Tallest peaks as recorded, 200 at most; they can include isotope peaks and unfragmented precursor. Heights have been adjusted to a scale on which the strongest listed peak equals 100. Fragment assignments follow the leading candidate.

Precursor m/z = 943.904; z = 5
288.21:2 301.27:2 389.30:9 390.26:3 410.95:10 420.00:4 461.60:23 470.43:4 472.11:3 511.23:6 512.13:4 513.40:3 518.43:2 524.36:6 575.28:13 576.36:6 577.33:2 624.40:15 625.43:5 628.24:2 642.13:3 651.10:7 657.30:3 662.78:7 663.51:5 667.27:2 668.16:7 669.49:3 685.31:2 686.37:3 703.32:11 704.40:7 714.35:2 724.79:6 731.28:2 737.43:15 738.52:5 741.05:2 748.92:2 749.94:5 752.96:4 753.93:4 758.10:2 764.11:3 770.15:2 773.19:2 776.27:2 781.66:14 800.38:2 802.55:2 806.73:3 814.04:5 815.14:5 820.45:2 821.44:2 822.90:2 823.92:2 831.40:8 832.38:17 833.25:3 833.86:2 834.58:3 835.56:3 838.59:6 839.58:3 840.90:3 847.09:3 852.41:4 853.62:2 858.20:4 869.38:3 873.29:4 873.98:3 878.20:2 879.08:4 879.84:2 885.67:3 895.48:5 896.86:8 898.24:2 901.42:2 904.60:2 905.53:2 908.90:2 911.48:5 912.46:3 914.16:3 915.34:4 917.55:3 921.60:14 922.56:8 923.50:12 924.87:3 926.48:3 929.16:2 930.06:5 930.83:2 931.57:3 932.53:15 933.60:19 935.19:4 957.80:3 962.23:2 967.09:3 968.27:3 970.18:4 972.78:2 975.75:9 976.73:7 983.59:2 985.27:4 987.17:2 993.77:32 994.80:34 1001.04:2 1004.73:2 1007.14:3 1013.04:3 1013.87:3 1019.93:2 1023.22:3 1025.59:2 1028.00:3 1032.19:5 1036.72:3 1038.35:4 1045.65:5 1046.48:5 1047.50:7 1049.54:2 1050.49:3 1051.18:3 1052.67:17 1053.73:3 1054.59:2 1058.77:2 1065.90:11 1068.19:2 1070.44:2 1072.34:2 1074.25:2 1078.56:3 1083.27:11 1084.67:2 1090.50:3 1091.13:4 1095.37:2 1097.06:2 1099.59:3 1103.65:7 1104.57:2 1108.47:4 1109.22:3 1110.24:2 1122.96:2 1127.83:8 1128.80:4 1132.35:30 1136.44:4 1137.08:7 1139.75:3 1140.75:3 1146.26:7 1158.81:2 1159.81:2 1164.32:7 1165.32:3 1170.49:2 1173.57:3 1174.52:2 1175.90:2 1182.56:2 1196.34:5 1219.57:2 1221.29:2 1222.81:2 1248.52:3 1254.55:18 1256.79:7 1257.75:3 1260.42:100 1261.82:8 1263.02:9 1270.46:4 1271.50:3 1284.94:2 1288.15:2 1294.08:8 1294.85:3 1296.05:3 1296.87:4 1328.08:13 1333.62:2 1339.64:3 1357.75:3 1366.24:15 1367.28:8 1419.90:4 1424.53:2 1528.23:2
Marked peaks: 389.30: y(3) | 575.28: y(5) | 703.32: y(6) | 831.40: y(7) | 932.53: y(8) | 1173.57: y(10) | 781.66: y(14)++ | 832.38: y(15)++ | 511.23: b(3) | 624.40: b(4) | 737.43: b(5) | 838.59: b(6) | 1036.72: b(8) | 993.77: b(14)++ | 921.60: b(7)-H2O | 390.26: y(3) isotope | 576.36: y(5) isotope | 625.43: b(4) isotope | 738.52: b(5) isotope | 839.58: b(6) isotope | 922.56: b(7)-H2O isotope | 1174.52: y(10) isotope
Possible identities:
1. (+229.16)-APILITTPM(+15.99)VQSMK(+229.16)PGSVIVDLASETGGNC(+57.02)QLTQQGETIR, 55%
2. (+229.16)-APILITTPMVQSM(+15.99)K(+229.16)PGSVIVDLASETGGNC(+57.02)QLTQQGETIR, 35%
Positional isomers that this scan does not fully resolve.
Taxon: Paratrimastix pyriformis

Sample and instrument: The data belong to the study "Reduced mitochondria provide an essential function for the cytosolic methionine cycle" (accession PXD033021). Source species: Paratrimastix pyriformis. The sample: material: cells; tmt channels: differential centrifugation subcellular fractions (LOPIT). The proteins were cleaved with trypsin. The fragmentation method was CID, and the measurements were made on Orbitrap Fusion. The fragment scans are low resolution (about ±0.5 m/z).